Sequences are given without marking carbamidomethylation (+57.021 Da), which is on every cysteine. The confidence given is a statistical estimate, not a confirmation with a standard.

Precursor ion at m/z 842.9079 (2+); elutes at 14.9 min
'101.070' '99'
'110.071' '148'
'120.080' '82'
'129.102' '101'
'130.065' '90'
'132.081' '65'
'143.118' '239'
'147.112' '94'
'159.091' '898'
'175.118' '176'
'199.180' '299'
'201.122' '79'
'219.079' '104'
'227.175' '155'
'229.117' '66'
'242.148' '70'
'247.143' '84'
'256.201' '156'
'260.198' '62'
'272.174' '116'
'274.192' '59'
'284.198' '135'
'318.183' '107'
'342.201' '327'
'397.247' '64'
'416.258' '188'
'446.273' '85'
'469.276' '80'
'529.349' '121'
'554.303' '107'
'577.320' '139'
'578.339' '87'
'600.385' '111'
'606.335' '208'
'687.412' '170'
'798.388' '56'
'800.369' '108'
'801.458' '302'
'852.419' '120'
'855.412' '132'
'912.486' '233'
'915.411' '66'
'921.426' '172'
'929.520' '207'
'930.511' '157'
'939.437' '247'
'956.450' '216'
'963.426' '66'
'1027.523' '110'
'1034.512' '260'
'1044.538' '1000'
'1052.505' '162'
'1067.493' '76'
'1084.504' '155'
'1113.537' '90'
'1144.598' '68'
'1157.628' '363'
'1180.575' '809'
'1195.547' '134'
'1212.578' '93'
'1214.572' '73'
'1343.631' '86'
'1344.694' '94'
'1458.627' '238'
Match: ILDMQQTYDMWLK
Probability correct: 0.99
Chemical formula: C76H117N17O22S2 | Error: +0.7 ppm | Intensity explained: 33% | Measured neutral mass: 1683.801 Da | Order not fixed by the main ion series: Y8-D9
Assigned peaks:
m/z 101.070: immonium Q
m/z 129.102: y(1)-H2O+
m/z 147.112: y(1)+
m/z 159.091: immonium W
m/z 199.180: a(2)+
m/z 227.175: b(2)+
m/z 260.198: y(2)+
m/z 342.201: b(3)+
m/z 446.273: y(3)+
m/z 577.320: y(4)+
m/z 855.412: y(6)+
m/z 939.437: y(7)-NH3+
m/z 956.450: y(7)+
m/z 1067.493: y(8)-NH3+
m/z 1084.504: y(8)+
m/z 1195.547: y(9)-NH3+
m/z 1212.578: y(9)+
m/z 1343.631: y(10)+
m/z 1458.627: y(11)+

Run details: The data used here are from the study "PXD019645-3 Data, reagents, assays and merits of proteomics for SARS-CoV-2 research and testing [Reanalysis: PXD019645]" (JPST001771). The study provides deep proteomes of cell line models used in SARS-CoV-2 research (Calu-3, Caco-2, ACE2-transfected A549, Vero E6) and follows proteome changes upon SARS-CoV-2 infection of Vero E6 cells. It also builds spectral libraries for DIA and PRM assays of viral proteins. Experimental condition: material: cells. The proteins had been digested by trypsin. Acquisition instrument: Orbitrap Fusion Lumos.